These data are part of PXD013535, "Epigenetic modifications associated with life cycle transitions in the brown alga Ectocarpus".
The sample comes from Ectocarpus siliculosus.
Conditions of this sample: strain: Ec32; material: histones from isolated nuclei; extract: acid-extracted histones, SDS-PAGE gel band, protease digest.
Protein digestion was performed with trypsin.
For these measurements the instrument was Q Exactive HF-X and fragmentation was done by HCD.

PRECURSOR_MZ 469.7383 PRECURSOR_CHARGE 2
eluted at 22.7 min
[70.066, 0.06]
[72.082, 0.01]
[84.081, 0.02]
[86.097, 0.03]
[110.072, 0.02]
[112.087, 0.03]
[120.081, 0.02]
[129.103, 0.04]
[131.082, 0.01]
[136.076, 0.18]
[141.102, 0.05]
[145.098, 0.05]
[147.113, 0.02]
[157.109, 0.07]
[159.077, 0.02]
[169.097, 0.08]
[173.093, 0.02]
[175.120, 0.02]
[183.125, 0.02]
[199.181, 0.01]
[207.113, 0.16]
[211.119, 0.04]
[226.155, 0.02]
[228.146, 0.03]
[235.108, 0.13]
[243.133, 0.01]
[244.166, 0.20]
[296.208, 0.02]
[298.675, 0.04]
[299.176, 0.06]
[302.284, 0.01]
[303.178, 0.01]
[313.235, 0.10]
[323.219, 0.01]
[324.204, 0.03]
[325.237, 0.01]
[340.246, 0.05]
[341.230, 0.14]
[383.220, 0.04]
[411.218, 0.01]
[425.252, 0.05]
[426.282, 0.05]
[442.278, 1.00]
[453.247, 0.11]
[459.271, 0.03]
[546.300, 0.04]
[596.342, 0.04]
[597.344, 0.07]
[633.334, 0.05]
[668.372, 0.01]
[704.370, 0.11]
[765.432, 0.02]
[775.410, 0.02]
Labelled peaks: 72.08 -> imm(V) | 112.09 -> imm(R-17) | 136.08 -> imm(Y) | 157.11 -> y1-18 | 175.12 -> y1 | 207.11 -> a2 | 235.11 -> b2 | 303.18 -> y3 | 459.27 -> y5 | 546.30 -> y6 | 633.33 -> y7 | 704.37 -> y8 | 775.41 -> y9
Proposed peptides:
1) YAASSGVAGR | 99%
Chemical formula: C39H63N13O14 | Calculated mass: 937.4617 Da | Precursor mass error: +0.3 ppm | Explained intensity: 25% | Backbone bonds with an ion: 7 of 9 | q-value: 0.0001 | From protein: Mannuronan C-5-epimerase 4 (MEP4, D8LC73) | Position in protein: 432-441 | Order not fixed by the main ion series: G6-V7, A8-G9